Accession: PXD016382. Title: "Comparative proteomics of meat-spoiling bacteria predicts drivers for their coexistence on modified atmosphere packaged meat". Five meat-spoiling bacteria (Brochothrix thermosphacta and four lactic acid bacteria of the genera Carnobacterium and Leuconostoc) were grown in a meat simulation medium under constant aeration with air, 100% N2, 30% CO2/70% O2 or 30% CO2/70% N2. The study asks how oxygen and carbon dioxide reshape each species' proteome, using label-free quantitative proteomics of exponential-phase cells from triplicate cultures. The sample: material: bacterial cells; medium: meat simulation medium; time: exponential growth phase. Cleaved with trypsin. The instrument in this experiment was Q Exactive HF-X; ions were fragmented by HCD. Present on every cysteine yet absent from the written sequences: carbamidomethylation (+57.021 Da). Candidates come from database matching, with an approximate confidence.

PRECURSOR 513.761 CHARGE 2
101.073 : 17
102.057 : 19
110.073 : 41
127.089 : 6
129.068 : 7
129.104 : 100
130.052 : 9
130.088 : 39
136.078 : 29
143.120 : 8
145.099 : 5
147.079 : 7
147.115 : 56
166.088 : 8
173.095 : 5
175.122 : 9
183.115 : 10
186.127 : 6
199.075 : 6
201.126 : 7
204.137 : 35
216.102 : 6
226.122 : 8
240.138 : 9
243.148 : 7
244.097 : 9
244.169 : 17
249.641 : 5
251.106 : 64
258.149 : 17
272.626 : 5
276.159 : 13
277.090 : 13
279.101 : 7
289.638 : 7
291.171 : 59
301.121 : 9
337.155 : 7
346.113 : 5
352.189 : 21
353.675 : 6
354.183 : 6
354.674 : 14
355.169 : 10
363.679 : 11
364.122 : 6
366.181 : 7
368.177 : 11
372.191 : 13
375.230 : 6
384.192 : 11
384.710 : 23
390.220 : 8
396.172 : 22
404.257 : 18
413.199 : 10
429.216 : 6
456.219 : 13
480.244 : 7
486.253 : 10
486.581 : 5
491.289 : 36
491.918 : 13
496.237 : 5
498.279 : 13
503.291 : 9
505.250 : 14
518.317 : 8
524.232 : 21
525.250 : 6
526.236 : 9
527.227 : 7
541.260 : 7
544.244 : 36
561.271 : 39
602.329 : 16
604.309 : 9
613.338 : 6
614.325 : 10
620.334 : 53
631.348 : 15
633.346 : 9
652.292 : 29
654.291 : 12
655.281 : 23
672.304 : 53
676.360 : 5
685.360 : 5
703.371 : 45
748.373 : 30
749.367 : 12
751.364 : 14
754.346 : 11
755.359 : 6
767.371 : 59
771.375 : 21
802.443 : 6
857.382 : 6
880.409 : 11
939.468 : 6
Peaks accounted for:
y1 147.115
y2 276.159
y3 375.230
y4 503.291
y5 631.348
y6(2+) 384.710
b3 396.172
b4 524.232
b5 652.292
b6 751.364
b7 880.409
y1-H2O 129.104
y1-NH3 130.088
y2-H2O 258.149
y5-H2O 613.338
y5-NH3 614.325
a3 368.177
a4 496.237
precursor-NH3(2+) 505.250
internal-FHQ 413.199
internal-FHQQ 541.260
imm(Q) 101.073
imm(E) 102.057
imm(H) 110.073
Shortlist:
#1 (-17.03)-QFHQQVEK | 0.99
Calculated monoisotopic mass: 1025.4930 Da; Share of listed intensity explained: 32%; Bond coverage: 6 of 7; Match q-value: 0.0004; From protein: Alanine racemase (alr, A0AAW9JZ65); Position in protein: 184-191; Protein's organism: Carnobacterium maltaromaticum; Measured neutral mass: 1025.507 Da
Probably mixed in: KNEGDQVM(+15.99)ESLSGK/3 at m/z 513.25, with y2 204.137, b2 243.148, y3 291.171, b3 372.191, y4 404.257, b4 429.216, y5 491.289, b5 544.244, y6 620.334, b6 672.304, y7 767.371, b7 771.375